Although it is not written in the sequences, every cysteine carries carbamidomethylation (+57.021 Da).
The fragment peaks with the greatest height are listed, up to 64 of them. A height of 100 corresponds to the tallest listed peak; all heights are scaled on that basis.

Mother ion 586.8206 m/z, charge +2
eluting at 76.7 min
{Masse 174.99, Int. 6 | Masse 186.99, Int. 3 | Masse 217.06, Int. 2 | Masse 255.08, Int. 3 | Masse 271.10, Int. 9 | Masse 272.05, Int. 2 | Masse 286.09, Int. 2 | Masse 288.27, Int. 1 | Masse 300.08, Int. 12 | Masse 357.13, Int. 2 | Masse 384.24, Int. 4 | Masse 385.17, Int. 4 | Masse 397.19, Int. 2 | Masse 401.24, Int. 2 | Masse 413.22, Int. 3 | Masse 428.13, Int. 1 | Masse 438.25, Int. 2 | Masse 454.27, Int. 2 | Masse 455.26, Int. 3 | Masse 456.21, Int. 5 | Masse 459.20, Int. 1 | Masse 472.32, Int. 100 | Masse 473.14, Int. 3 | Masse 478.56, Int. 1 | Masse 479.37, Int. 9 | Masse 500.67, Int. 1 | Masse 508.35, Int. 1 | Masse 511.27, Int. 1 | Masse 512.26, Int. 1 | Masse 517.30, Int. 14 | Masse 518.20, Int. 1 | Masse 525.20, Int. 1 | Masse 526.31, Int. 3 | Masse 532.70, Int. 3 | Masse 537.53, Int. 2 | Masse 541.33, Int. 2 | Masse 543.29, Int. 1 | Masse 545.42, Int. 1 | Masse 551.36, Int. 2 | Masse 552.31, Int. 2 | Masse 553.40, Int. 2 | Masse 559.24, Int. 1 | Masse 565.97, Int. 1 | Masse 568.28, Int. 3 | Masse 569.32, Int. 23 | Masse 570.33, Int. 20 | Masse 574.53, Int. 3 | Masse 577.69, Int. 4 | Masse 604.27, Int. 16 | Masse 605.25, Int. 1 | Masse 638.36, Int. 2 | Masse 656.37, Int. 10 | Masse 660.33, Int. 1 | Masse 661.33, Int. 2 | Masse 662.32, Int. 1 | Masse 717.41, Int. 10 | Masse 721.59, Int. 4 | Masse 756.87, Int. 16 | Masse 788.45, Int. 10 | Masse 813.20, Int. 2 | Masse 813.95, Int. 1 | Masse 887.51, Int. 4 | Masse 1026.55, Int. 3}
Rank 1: GDIVALSPICK
Est. probability: 99%
Bond coverage: 6 of 10
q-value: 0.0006
Protein match: Menaquinol:cytochrome c reductase iron-sulfur subunit (HNR31_001821, A0A7W0BYJ4)
Residues: 92-102
Neutral mass: 1171.627 Da
Peaks accounted for: 385.17 = b4, 438.25 = b5-H2O, 456.21 = b5, 517.30 = y4, 518.20 = y4 M+1, 551.36 = b6-H2O, 569.32 = b6, 604.27 = y5, 605.25 = y5 M+1, 638.36 = b7-H2O, 656.37 = b7, 717.41 = y6, 788.45 = y7, 887.51 = y8, 1026.55 = b10

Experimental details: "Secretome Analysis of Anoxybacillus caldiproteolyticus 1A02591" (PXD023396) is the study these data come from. In terms of species, the sample is from Thermaerobacillus caldiproteolyticus. Sample conditions: strain: 1A02591; material: culture supernatant (secretome); medium: casein medium (0.3% casein, 0.2% yeast extract, artificial seawater, pH 7.5); time: 12 h growth at 55°C; extract: TCA/acetone precipitated proteins, trypsin digest; genome: JAEILW000000000. The peptides result from digestion with trypsin. Acquired on LTQ Orbitrap Elite with CID. Low-resolution MS/MS; allow 0.5 m/z on fragment masses.